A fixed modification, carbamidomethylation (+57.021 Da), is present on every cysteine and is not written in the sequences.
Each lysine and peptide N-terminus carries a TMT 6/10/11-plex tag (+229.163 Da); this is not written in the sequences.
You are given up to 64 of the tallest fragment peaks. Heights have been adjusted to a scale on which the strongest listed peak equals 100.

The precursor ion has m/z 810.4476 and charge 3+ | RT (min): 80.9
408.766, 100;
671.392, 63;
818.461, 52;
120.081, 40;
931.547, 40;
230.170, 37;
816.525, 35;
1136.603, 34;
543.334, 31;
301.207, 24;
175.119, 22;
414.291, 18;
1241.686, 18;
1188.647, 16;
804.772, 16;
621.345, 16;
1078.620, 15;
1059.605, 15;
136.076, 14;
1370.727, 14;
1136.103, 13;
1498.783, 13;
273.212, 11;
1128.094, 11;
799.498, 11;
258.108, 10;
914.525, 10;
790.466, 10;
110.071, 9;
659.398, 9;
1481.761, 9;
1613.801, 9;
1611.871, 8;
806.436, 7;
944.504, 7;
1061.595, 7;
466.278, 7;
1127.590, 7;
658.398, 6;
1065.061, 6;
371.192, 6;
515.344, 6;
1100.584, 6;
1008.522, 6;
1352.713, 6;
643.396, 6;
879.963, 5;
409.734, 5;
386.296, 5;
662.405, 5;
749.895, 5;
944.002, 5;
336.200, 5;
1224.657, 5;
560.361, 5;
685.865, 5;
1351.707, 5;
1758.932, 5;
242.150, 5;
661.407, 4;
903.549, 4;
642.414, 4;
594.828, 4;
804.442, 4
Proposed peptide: ALEQFLQEYFDGNLKR
Confidence: high
Modified residues: only the fixed ones
Molecular formula: C106[13C]8H175N25[15N]2O31
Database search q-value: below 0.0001
Taxon: Mus musculus
Residues the ladder does not order: G12-K15
Interpreted peaks:
m/z 120.081: F immonium
m/z 136.076: Y immonium
m/z 175.119: y1
m/z 230.170: whole tag
m/z 242.150: internal-LQ
m/z 258.108: internal-EQ
m/z 273.212: a1
m/z 301.207: b1
m/z 371.192: internal-LEQ
m/z 386.296: a2
m/z 408.766: y5++
m/z 414.291: b2
m/z 466.278: y6++
m/z 515.344: a3
m/z 543.334: b3
m/z 621.345: y8++
m/z 642.414: internal-GNLK
m/z 643.396: a4
m/z 671.392: b4
m/z 685.865: y9++
m/z 749.895: y10++
m/z 790.466: a5
m/z 799.498: y5-NH3
m/z 804.442: precursor-H2O+++
m/z 804.772: precursor-NH3+++
m/z 806.436: y11++
m/z 816.525: y5
m/z 818.461: b5
m/z 903.549: a6
m/z 914.525: b6-NH3
m/z 931.547: b6
m/z 944.002: y13++
m/z 944.504: y13++ 13C
m/z 1008.522: y14++
m/z 1059.605: b7
m/z 1061.595: y7-NH3
m/z 1065.061: y15++
m/z 1078.620: y7
m/z 1188.647: b8
m/z 1224.657: y8-NH3
m/z 1241.686: y8
m/z 1351.707: b9
m/z 1352.713: y9-H2O
m/z 1370.727: y9
m/z 1481.761: b10-NH3
m/z 1498.783: b10
m/z 1611.871: y11
m/z 1613.801: b11
m/z 1758.932: y12

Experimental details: Organism of origin: Mus musculus. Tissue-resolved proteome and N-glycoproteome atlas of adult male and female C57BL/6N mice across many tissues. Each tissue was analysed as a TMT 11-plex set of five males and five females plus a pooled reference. The sample: strain: C57BL/6N; sex: male and female mixed in TMT set. Peptides were generated by digestion with trypsin. Which instrument and fragmentation? Orbitrap Exploris 240 and HCD.